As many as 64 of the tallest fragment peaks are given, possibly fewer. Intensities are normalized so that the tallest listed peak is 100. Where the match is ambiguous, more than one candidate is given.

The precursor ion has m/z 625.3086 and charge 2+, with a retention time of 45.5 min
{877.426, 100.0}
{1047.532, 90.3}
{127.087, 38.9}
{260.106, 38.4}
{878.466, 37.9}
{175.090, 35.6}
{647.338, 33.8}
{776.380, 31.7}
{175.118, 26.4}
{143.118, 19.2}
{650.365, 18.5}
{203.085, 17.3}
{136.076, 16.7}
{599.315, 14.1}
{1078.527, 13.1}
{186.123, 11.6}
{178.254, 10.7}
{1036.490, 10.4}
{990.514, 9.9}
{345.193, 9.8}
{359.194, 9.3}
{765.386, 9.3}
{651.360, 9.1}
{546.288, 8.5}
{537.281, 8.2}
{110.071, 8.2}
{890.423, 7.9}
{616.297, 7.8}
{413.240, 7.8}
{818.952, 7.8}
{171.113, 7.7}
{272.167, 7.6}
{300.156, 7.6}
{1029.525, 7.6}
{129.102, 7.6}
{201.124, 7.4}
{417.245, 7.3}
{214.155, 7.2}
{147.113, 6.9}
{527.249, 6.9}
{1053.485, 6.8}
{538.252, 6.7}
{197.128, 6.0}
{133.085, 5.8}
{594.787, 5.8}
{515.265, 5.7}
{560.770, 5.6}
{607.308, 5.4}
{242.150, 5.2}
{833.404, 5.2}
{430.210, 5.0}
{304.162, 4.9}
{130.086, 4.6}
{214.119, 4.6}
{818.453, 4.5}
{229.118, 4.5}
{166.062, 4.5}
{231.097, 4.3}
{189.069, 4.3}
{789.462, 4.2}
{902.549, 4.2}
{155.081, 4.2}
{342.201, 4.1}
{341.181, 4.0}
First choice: AMGLTETEIER (99%)
Modified residues: none | Theoretical neutral mass: 1248.6020 Da | Precursor mass error: +0.5 ppm | Matched intensity: 54% | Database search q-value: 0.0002 | Protein: Dihydroxy-acid dehydratase (ilvD, Q2RG93) | Residues: 21-31 | Observed mass: 1248.603 Da
Annotated peaks: 143.118 is int. GL-CO; 171.113 is int. GL; 175.090 is a2; 175.118 is y1; 189.069 is int. MG; 203.085 is b2; 231.097 is int. TE; 260.106 is b3; 304.162 is y2; 417.245 is y3; 430.210 is y7-H2O 2+; 515.265 is y9-H2O 2+; 546.288 is y4; 616.297 is p-H2O 2+; 647.338 is y5; 776.380 is y6; 877.426 is y7; 990.514 is y8; 1029.525 is y9-H2O; 1047.532 is y9

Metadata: Organism(s): Moorella thermoacetica ATCC 39073. The proteins were cleaved with trypsin. The spectra come from Orbitrap Fusion Lumos, and fragmentation was by HCD.